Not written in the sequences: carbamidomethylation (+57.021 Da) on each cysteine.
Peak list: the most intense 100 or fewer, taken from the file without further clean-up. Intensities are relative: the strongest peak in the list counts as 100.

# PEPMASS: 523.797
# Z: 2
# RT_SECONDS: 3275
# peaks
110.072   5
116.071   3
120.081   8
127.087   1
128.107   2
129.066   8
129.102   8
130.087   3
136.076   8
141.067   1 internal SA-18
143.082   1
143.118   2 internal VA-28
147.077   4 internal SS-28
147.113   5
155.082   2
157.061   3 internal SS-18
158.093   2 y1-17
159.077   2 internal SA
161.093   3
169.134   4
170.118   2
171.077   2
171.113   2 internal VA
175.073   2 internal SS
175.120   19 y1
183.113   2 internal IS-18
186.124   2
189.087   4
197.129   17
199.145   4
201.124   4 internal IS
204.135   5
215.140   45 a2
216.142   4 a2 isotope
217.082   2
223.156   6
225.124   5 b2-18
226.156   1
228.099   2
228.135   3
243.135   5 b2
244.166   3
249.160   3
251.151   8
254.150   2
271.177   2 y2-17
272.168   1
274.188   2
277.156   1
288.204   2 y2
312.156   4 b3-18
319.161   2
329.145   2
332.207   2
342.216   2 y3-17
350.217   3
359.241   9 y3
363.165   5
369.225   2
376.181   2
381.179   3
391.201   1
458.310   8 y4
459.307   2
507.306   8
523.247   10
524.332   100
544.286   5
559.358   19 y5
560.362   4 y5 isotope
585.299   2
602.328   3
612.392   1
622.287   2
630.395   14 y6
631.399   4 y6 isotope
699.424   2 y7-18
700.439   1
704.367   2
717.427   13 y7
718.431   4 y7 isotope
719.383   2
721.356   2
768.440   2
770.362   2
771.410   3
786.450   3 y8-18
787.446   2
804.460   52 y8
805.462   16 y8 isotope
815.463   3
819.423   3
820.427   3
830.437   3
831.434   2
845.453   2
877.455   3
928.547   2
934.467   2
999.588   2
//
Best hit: EISSATVALR
Estimated confidence: 0.99
Modifications: none
Calculated monoisotopic mass: 1045.5768 Da
Share of listed intensity explained: 44%
Cleavages seen: 8 of 9
From protein: RRM domain-containing protein (692785, A0A8R2GAW2)
Protein positions: 60-69
Organism: Bombyx mori
Precursor neutral mass: 1045.579 Da
Order not fixed by the main ion series: E1-I2
Probably mixed in: TSEGPVAIDIQSKPK (3+), giving y1 = 147.11, b2 = 189.09, y2 = 244.17, y6 = 700.44, y7 = 815.46, y8 = 928.55, y9 = 999.59

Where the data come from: The biological source of the sample is Bombyx mori. Sample conditions: material: whole animal; time: pupa, day 3 post-pupation; stage: pupa. Proteins were cut into peptides with trypsin. MS instrument: Orbitrap Exploris 480 | fragmentation: HCD.